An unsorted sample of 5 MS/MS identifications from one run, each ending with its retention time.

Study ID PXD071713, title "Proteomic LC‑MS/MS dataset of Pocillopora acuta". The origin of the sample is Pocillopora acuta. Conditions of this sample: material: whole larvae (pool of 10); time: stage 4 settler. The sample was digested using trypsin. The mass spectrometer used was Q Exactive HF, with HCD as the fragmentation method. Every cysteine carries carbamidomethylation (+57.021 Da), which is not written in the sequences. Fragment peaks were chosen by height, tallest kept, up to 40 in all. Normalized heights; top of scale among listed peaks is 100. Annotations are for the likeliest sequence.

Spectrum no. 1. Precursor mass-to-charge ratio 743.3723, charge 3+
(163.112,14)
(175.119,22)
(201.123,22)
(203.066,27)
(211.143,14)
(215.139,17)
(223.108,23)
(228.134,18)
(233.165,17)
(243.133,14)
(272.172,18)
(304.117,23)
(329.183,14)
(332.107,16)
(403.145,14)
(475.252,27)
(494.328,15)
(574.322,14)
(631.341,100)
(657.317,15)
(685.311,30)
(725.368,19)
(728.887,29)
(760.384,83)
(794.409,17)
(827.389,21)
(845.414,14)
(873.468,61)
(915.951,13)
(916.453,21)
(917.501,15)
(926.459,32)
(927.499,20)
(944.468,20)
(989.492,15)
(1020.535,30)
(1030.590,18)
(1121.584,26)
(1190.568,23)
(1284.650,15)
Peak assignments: y_2-NH3 (201.123), internal-LE-CO (215.139), b_3 (228.134), internal-LE (243.133), y_3-NH3 (329.183), y_4 (475.252), y_5 (574.322), y_6 (631.341), b_7 (657.317), y_7 (760.384), b_9-H2O (827.389), y_8 (873.468), b_10-H2O (926.459), b_10 (944.468), y_9 (1020.535), y_10 (1121.584), b_12-H2O (1190.568), y_11 (1284.650)
Candidate peptides: {"AGVSQDVTSVYTFLEGVEQAK": "99%"}
Retention time: 49.5 min

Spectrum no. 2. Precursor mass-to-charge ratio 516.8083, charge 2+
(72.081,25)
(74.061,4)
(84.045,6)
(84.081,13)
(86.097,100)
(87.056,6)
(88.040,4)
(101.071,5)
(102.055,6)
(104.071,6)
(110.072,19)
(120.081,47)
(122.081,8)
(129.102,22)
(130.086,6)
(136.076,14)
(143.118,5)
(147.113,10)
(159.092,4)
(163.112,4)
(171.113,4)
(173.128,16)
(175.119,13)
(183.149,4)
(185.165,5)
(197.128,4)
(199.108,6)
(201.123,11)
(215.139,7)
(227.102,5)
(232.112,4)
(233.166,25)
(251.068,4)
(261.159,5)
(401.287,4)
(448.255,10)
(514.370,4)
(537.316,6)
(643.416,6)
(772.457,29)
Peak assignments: Imm-E-H2O (84.045), Imm-L/I (86.097), Imm-E (102.055), Imm-F (120.081), y_1 (175.119), a_2 (233.166), b_2 (261.159), y_3 (401.287), y_4 (514.370), y_5 (643.416), y_6 (772.457)
Candidate peptides: {"FIEELLIR": "98%"}
Retention time: 39.3 min

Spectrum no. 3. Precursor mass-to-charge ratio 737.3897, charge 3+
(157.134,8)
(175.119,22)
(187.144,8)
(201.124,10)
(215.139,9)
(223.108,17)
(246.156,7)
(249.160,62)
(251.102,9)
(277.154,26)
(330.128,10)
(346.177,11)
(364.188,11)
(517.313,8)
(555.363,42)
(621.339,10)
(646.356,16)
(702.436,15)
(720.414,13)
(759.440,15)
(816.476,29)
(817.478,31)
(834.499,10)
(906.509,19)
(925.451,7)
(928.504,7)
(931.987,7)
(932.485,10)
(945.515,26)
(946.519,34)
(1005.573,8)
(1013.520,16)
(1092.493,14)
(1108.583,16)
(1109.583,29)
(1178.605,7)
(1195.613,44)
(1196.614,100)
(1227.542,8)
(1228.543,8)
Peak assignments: a_2 (157.134), y_1 (175.119), y_4 (517.313), y_5 (646.356), y_6 (759.440), y_7 (906.509), y_15++ (931.987), y_15++ isotope (932.485), y_8 (1005.573), y_16++ (1013.520), b_9 (1092.493)
Candidate peptides: {"LAYSDQREEIVFLETQLR": "99%"}
Retention time: 39.4 min

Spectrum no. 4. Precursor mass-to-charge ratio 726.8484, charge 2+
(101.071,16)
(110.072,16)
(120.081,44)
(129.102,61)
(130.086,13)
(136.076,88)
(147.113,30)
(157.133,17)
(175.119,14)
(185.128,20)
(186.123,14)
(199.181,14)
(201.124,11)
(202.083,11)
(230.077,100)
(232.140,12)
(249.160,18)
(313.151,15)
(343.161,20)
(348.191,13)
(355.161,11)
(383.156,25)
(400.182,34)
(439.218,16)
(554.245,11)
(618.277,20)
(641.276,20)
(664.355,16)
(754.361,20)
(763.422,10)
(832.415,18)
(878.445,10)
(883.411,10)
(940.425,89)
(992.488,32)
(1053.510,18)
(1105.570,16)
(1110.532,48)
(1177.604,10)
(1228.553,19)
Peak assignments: y_1-H2O (129.102), y_1-NH3 (130.086), Imm-Y (136.076), y_1 (147.113), internal-LS (201.124), a_2 (202.083), b_2 (230.077), b_3 (343.161), b_4-NH3 (383.156), b_4 (400.182), y_3 (439.218), y_4 (554.245), y_5 (641.276), y_6 (754.361), y_7 (883.411), y_8 (940.425), y_9 (1053.510), y_10 (1110.532)
Candidate peptides: {"DNLGIGELSDYEK": "99%"}
Retention time: 32.7 min

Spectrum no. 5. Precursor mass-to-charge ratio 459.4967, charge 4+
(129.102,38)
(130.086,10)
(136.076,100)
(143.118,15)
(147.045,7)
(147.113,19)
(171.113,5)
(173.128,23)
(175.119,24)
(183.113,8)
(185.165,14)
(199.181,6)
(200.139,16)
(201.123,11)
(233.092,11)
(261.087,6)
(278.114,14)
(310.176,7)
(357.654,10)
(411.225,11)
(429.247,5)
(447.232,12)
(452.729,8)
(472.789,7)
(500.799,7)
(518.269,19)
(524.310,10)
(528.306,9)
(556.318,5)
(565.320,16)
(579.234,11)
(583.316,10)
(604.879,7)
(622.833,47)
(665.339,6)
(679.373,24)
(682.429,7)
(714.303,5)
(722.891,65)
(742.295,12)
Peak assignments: Imm-Y (136.076), internal-IS-CO (173.128), y_1 (175.119), internal-IS-H2O (183.113), y_3-NH3++ (200.139), internal-IS (201.123), b_2-NH3 (261.087), b_2 (278.114), y_8++ (500.799), y_9-H2O++ (556.318), y_9++ (565.320), y_10++ (622.833), y_11++ (679.373), y_12++ (722.891)
Candidate peptides: {"YNISLDEERDLALKR": "99%"}
Retention time: 27.8 min